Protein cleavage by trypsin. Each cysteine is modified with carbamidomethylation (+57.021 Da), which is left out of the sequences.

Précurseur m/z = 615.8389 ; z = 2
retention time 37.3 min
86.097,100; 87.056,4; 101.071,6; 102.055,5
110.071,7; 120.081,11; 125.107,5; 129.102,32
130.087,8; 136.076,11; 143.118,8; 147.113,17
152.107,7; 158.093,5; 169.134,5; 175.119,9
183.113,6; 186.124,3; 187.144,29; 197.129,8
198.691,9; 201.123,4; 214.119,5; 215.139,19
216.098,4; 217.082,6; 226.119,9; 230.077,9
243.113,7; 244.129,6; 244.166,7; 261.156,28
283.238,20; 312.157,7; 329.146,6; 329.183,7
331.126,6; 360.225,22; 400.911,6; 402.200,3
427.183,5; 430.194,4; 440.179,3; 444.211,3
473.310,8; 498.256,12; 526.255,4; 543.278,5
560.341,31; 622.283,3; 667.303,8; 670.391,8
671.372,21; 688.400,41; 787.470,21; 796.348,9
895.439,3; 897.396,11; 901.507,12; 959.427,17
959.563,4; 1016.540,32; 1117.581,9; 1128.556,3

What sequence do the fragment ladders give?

For the precursor at m/z 615.8389 in charge state 2+, the neutral mass is 1229.663 Da.

With water plus a proton (19.018) as the starting point, the y ladder from the C-terminus reads:
y1 147.113: +128.095 = K
y2 261.156: +114.043 = N
y3 360.225: +99.069 = V
y4 473.310: +113.085 = L/I
y5 560.341: +87.031 = S
y6 688.400: +128.059 = Q
y7 787.470: +99.070 = V
y8 901.507: +114.037 = N
y9 1016.540: +115.033 = D
y10 1117.581: +101.041 = T
MH+ exceeds the last y ion by 113.09, corresponding to L/I

Series: b; read from: N-terminus; start: a proton (1.007):
b2 215.139: +214.132 = a gap that fits L/I + T (order open)
b4 444.211: +229.072 = a gap that fits D + N (order open)
b5 543.278: +99.067 = V

Spectrum assigned to LTDNVQSIVNK (calc. 1229.662 Da). The steps do not tell L from I, so the letters chosen there are not shown by the ladders.

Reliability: 99%
Peaks accounted for: 86.097 is immonium L/I, 688.400 is y(6), 129.102 is y(1)-H2O, 1016.540 is y(9), 560.341 is y(5), 187.144 is a(2), 261.156 is y(2), 360.225 is y(3), 671.372 is y(6)-NH3, 787.470 is y(7), 215.139 is b(2), 147.113 is y(1), 901.507 is y(8), 1117.581 is y(10), 230.077 is int DN, 130.087 is y(1)-NH3, 670.391 is y(6)-H2O, 197.129 is b(2)-H2O, 473.310 is y(4), 312.157 is b(3)-H2O, 329.183 is int QSI, 101.071 is immonium Q, 329.146 is int DNV, 244.129 is y(2)-NH3, 331.126 is int TDN, 217.082 is int TD, 183.113 is int SI-H2O, 543.278 is b(5), 214.119 is int NV, 427.183 is b(4)-NH3, 201.123 is int SI, 526.255 is b(5)-NH3, 216.098 is int QS, 87.056 is immonium N, 430.194 is int TDNV, 444.211 is b(4), 186.124 is int NV-CO